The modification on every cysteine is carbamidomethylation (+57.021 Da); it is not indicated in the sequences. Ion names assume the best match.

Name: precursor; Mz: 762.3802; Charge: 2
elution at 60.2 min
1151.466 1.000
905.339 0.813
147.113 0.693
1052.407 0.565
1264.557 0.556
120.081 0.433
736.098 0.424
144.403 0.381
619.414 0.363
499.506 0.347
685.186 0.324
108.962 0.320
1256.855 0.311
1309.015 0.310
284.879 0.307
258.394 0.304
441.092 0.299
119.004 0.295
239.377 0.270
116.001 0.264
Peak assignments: 147.11 = y1, 619.41 = y5, 905.34 = b7, 1052.41 = b8, 1151.47 = b9, 1264.56 = b10, 120.08 = imm. F
Peptide: RTECENDFVLIK (probable)
PTMs: only the fixed ones
Calculated monoisotopic mass: 1522.7450 Da
Precursor mass error: +0.6 ppm
Matched intensity: 52%
Bonds covered: 5 of 11
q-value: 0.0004

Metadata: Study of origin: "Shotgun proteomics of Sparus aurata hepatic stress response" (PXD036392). Source organism: Sparus aurata. Experimental condition: material: liver; trial: net handling; time: 45 days. The sample was digested using trypsin. Spectra from Q Exactive.